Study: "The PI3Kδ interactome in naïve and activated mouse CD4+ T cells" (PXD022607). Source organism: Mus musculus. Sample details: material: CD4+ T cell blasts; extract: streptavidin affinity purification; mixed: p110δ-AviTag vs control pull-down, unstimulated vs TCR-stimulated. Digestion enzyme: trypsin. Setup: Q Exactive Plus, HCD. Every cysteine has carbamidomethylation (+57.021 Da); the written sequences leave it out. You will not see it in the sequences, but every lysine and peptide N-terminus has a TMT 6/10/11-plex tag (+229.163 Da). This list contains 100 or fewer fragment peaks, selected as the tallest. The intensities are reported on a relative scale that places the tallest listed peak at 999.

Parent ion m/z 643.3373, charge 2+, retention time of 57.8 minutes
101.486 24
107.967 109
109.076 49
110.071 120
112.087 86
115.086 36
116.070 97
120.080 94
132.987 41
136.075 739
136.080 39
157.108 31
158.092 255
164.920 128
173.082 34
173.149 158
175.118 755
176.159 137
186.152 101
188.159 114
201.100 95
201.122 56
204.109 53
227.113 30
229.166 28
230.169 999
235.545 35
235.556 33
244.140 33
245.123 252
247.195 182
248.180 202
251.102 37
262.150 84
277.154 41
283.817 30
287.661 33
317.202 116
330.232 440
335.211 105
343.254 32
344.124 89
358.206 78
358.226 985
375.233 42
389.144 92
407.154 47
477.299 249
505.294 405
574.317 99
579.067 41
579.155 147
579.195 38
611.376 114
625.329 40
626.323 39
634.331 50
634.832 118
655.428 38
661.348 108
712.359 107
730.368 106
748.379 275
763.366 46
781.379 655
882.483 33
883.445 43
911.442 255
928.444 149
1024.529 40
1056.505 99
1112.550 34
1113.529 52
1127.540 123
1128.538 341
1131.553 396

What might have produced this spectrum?
1. QFS[Dehydrated]SSYLSR - 90%

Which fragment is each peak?
175.12 y(1)+, 262.15 y(2)+, 375.23 y(3)+, 625.33 y(5)+, 712.36 y(6)+, 781.38 y(7)+, 928.44 y(8)+, 358.23 b(1)+, 505.29 b(2)+, 574.32 b(3)+, 661.35 b(4)+, 748.38 b(5)+, 911.44 b(6)+, 1024.53 b(7)+, 157.11 y(1)-H2O+, 158.09 y(1)-NH3+, 244.14 y(2)-H2O+, 245.12 y(2)-NH3+, 358.21 y(3)-NH3+, 763.37 y(7)-H2O+, 730.37 b(5)-H2O+, 330.23 a(1)+, 477.30 a(2)+, 883.45 a(6)+, 634.33 precursor-H2O++, 201.12 int(LS), 251.10 int(SY), 277.15 int(YL), 407.15 int(S[Dehydrated]SSY), 112.09 imm R-NH3, 120.08 imm F, 136.08 imm Y, 230.17 cleaved tag

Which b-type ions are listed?
b1, b2, b3, b4, b5, b6 and b7.

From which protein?
Keratin, type I cytoskeletal 9 (KRT9, P35527, Homo sapiens), residues 5 to 13.

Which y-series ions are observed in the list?
y1, y2, y3, y5, y6, y7 and y8.

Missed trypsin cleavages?
The peptide contains none.